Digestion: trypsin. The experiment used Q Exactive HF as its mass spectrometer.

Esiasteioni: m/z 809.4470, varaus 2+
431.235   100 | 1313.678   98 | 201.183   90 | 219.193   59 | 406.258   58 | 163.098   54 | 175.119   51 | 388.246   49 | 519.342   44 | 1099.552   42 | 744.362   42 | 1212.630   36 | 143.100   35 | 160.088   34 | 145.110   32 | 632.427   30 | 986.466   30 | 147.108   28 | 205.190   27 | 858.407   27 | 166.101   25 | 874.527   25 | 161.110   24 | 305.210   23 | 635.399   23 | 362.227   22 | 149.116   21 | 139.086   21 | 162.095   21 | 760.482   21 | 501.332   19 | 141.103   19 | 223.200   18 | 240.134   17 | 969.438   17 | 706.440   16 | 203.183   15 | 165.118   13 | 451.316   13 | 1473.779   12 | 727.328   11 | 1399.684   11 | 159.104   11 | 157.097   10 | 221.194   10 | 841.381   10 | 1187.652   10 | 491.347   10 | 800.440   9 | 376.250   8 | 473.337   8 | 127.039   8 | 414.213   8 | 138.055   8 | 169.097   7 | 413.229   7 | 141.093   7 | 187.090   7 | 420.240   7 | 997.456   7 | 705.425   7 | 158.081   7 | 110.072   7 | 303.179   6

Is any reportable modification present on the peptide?
Yes. The peptide carries the following: an iTRAQ 8-plex tag on the N-terminus.

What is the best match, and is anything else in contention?
[+304.2054]-TIIQNPTDQQR
Assignment confidence: 0.99

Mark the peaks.
175.119 -> y1; 303.179 -> y2; 305.210 -> intact tag; 406.258 -> b1; 414.213 -> y3-NH3; 431.235 -> y3; 491.347 -> a2; 501.332 -> b2-H2O; 519.342 -> b2; 632.427 -> b3; 727.328 -> y6-NH3; 744.362 -> y6; 760.482 -> b4; 800.440 -> precursor-H2O(2+); 841.381 -> y7-NH3; 858.407 -> y7; 874.527 -> b5; 969.438 -> y8-NH3; 986.466 -> y8; 1099.552 -> y9; 1187.652 -> b8; 1212.630 -> y10

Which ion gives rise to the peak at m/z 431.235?
Ion y3 is the peak at m/z 431.235: the last 3 residues (QQR), charge 1+.

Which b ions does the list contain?
b1, b2, b3, b4, b5 and b8.

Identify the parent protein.
Proliferation-associated 2G4, a (A0A3Q1F8X3), residues 198 to 208.